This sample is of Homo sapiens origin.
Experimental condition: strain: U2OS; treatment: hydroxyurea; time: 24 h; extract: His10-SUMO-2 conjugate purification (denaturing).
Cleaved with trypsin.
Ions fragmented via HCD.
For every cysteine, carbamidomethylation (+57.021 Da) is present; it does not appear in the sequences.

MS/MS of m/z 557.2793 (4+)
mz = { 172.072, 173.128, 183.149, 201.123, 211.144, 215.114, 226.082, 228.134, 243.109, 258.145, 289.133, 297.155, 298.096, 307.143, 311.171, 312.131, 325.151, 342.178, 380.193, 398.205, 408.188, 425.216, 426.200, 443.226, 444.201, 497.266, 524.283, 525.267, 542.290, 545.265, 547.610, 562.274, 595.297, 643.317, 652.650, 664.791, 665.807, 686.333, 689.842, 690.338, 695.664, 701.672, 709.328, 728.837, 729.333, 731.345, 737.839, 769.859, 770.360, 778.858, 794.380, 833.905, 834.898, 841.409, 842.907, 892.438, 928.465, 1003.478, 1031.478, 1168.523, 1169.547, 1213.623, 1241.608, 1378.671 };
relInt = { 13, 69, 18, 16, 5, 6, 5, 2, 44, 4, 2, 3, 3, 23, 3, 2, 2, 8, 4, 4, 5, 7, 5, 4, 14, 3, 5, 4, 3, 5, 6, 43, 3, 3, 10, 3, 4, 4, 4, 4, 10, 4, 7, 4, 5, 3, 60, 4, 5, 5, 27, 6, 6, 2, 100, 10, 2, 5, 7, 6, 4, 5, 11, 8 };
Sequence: SLNGAVPLGSNAREESSIHCK - 0.99
Mods: only the fixed ones | Chemical formula: C91H152N30O33S | Monoisotopic mass: 2225.0859 Da | Explained intensity: 77% | Protein's organism: Homo sapiens
Annotated peaks:
int(NG) 172.072
a(2) 173.128
int(PL-CO) 183.149
b(2) 201.123
int(PL) 211.144
int(LN) 228.134
int(NGA) 243.109
int(LGS) 258.145
y(2)-H2O 289.133
b(3)-H2O 297.155
int(HC) 298.096
y(2) 307.143
int(NGAV) 342.178
b(5)-H2O 425.216
b(5)-NH3 426.200
b(5) 443.226
y(3) 444.201
b(6)-H2O 524.283
b(6)-NH3 525.267
b(6) 542.290
y(15)^3 562.274
y(16)^3 595.297
y(11)^2 665.807
y(12)^2 709.328
y(13)-H2O^2 728.837
y(13)-NH3^2 729.333
y(6) 731.345
y(13)^2 737.839
y(14)^2 794.380
y(15)-H2O^2 833.905
y(15)^2 842.907
y(16)^2 892.438